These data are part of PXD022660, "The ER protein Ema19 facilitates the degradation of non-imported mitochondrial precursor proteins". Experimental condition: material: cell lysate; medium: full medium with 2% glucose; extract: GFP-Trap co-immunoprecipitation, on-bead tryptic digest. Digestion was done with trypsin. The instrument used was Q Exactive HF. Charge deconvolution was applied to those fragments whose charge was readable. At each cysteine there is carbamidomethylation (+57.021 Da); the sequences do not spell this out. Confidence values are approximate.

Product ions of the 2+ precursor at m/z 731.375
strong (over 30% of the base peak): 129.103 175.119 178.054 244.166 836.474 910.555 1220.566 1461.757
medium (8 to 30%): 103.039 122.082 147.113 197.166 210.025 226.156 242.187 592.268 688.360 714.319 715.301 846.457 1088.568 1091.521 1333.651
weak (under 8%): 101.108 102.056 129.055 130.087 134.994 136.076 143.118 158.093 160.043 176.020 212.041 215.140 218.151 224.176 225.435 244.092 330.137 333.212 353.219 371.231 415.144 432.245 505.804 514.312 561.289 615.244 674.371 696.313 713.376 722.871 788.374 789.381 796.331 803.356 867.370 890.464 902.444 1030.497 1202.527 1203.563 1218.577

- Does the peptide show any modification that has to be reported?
  No, none.

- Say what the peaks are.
  y(1) +K	147.113
y(2) +P	244.166
y(4) +ST	432.245
y(5) +E	561.289
y(6) +I	674.371
y(11)	1091.521
y(12) +E	1220.566
y(13) +I	1333.651
b(2) +KI	242.187
b(3) +E	371.231
b(8)	788.374
b(10) +IE	1030.497
b(12) +ST	1218.577
y(1)-H2O	129.103
y(1)-NH3	130.087
y(2)-H2O	226.156
b(2)-H2O	224.176
b(3)-H2O	353.219
a(1)	101.108
prec-NH3++	722.871
int. EGG	244.092
imm E	102.056
b(8) M+1	789.381

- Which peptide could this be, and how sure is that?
  1. KIEGGSTDIESTPK, probability 99%